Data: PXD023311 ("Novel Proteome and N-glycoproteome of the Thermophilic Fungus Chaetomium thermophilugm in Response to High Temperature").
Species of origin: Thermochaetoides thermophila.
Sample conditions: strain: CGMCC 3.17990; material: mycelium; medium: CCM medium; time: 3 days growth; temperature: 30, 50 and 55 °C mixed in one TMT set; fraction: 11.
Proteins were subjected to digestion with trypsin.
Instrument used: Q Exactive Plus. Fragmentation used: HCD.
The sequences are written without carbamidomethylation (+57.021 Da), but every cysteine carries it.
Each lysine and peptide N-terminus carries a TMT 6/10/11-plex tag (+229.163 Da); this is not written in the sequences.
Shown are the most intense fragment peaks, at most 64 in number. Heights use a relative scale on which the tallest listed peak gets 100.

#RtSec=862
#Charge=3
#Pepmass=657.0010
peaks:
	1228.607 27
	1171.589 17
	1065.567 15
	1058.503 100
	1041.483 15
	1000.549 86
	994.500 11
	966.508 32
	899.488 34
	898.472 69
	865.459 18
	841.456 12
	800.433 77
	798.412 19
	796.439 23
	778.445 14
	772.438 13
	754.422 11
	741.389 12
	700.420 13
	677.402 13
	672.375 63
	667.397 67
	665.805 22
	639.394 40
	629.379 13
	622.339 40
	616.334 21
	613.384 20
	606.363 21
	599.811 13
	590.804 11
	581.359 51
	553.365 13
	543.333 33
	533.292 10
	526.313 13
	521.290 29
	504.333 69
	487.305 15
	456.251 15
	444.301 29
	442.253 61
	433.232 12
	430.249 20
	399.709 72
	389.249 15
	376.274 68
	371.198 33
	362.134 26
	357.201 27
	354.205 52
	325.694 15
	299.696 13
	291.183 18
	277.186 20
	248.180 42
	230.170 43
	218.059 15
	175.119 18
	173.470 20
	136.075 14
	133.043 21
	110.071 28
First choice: ITHCGICGSDLHTLR
Confidence in the match: 0.99
PTMs: only the fixed ones
Elemental formula: C79[13C]4H138N25[15N]O25S2
Precursor error: -3.1 ppm
Bond coverage: 12 of 14
Source protein: alcohol dehydrogenase (NADP(+)) (CTHT_0000590, G0RYU3)
Position in protein: 42-56
Organism: Chaetomium thermophilum
Measured neutral mass: 1967.981 Da
Annotated peaks:
| m/z | ion |
|---|---|
| 175.119 | y1 |
| 389.249 | y3 |
| 526.313 | y4 |
| 639.394 | y5 |
| 754.422 | y6 |
| 841.456 | y7 |
| 898.472 | y8 |
| 1058.503 | y9 |
| 1171.589 | y10 |
| 1228.607 | y11 |
| 444.301 | b2 |
| 581.359 | b3 |
| 291.183 | b3^2 |
| 741.389 | b4 |
| 371.198 | b4^2 |
| 798.412 | b5 |
| 399.709 | b5^2 |
| 456.251 | b6^2 |
| 665.805 | b10^2 |
| 1041.483 | y9-17 |
| 553.365 | a3 |
| 110.071 | imm H |
| 133.043 | imm C(cam) |
| 230.170 | whole tag |